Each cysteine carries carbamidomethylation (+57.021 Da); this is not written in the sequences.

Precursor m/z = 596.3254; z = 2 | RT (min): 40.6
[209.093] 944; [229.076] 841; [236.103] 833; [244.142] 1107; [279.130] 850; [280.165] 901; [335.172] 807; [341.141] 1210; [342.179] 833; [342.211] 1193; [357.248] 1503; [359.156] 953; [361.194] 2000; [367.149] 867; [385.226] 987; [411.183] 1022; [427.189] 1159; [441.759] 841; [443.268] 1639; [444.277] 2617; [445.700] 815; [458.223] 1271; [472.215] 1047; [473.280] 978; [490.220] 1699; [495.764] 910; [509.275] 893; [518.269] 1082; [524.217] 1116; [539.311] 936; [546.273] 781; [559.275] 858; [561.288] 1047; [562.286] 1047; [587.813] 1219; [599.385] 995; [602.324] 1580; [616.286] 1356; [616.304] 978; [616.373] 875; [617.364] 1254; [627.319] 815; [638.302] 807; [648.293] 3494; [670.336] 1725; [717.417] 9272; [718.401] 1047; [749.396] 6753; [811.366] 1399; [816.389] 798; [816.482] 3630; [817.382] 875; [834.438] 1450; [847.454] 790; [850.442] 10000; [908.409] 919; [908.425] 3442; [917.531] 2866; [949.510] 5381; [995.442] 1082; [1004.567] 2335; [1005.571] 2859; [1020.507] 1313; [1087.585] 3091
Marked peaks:
473.280  y4
602.324  y5 +E
749.396  y6 +F
850.442  y7 +T
949.510  y8 +V
539.311  y9++ +K
342.211  b3 +NKV
443.268  b4 +T
509.275  b9++
385.226  y3-NH3
587.813  precursor-NH3++
What it could be: {"NKVTFEAINR": "99%"}
Elemental formula: C52H86N16O16; Calculated mass: 1190.6408 Da; Precursor mass error: -3.8 ppm; Intensity explained: 28%; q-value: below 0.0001; Neutral mass: 1190.636 Da; Order not fixed by the main ion series: A7-N9
Looks chimeric with: STSTVTTASPIK (2+), giving y3 357.248, y7 717.417, y8 816.482, y9 917.531, y10 1004.567

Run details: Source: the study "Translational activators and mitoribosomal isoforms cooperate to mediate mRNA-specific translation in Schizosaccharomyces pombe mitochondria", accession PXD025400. Sample organism: Schizosaccharomyces pombe 927. Sample details: material: mitochondria; extract: anti-cMyc immunoprecipitate. The peptides result from digestion with trypsin. Tandem mass spectra were obtained on timsTOF Pro.